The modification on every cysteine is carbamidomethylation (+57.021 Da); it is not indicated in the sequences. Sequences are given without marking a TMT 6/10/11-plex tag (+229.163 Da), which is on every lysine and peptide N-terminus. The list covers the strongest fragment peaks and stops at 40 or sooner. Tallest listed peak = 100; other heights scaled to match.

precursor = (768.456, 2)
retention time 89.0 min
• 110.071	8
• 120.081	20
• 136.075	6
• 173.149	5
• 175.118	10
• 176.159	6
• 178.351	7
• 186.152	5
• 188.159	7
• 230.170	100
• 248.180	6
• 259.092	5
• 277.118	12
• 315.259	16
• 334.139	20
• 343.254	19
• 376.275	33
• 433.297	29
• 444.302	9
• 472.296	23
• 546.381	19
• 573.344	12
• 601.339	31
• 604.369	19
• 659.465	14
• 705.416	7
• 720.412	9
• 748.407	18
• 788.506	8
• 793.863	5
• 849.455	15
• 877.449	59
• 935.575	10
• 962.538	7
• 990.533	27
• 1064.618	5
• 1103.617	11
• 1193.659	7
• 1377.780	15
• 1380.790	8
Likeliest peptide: LEEFELLGK
How sure: 99%
Molecular formula: C66[13C]8H120N12[15N]2O20 | Calculated monoisotopic mass: 1534.9012 Da | Intensity explained: 79% | Bonds covered: 8 of 8 | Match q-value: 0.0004 | Peptide ends: one end was not made by the enzyme | Order not fixed by the main ion series: none
Fragment annotation:
• 110.071	8 n/a
• 120.081	20 imm(F)
• 136.075	6 n/a
• 173.149	5 n/a
• 175.118	10 n/a
• 176.159	6 n/a
• 178.351	7 n/a
• 186.152	5 n/a
• 188.159	7 n/a
• 230.170	100 intact tag
• 248.180	6 n/a
• 259.092	5 internal EE
• 277.118	12 internal EF
• 315.259	16 a1
• 334.139	20 n/a
• 343.254	19 b1
• 376.275	33 y1
• 433.297	29 y2
• 444.302	9 a2
• 472.296	23 b2
• 546.381	19 y3
• 573.344	12 a3
• 601.339	31 b3
• 604.369	19 n/a
• 659.465	14 y4
• 705.416	7 n/a
• 720.412	9 a4
• 748.407	18 b4
• 788.506	8 y5
• 793.863	5 n/a
• 849.455	15 a5
• 877.449	59 b5
• 935.575	10 y6
• 962.538	7 a6
• 990.533	27 b6
• 1064.618	5 y7
• 1103.617	11 b7
• 1193.659	7 y8
• 1377.780	15 n/a
• 1380.790	8 n/a

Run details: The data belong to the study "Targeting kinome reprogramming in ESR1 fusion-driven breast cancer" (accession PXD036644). Species listed for the study: Homo sapiens and Mus musculus. Conditions of this sample: material: patient-derived xenograft tumor; clinical group: ER-positive breast cancer; fraction: 04. enzyme=trypsin. Precursors were fragmented using HCD; instrument: LTQ Orbitrap.